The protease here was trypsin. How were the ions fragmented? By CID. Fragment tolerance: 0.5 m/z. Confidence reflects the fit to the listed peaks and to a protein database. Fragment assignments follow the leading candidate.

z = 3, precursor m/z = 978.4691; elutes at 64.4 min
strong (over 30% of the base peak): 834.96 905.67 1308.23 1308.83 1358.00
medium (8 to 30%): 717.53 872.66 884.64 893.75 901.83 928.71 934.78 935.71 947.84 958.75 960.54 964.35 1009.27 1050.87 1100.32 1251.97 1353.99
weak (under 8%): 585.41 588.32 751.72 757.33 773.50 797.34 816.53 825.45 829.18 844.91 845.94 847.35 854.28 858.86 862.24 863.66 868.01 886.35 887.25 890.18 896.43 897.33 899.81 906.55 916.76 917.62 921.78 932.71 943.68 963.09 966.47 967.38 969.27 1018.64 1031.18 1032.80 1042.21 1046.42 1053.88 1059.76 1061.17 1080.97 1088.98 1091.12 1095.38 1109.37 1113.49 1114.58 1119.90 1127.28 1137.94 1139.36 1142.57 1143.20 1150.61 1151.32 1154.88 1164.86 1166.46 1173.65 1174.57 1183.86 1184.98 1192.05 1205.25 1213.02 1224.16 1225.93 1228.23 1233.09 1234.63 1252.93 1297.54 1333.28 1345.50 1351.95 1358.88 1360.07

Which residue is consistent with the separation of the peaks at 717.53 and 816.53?
The spacing comes out at 99.00. That corresponds to valine (V), residue mass 99.07.

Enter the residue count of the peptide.
Length: 27 residues.

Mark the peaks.
588.32: y6
717.53: y7
816.53: y8
1018.64: y10
1353.99: y25++
893.75: b16++
958.75: b17++
1009.27: b18++
1251.97: b22++
834.96: b22+++
1308.23: b23++
872.66: b23+++
1358.00: b24++
905.67: b24+++
934.78: b25+++ or y26-H2O+++
1050.87: b19-H2O++ or b19-NH3++

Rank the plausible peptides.
#1 INLNISSEAHFAEC[Carbamidomethyl]EAETTVERLVSGG	99%

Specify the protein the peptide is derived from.
Antitoxin EndoAI (ndoAI, P96621), residues 67 to 93.

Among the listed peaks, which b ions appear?
b16, b17, b18, b22, b23 and b24.

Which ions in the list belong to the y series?
y6, y7, y8, y10 and y25.

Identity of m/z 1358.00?
That peak, m/z 1358.00, is b24++: the first 24 residues (INLNISSEAHFAECEAETTVERLV), charge 2+.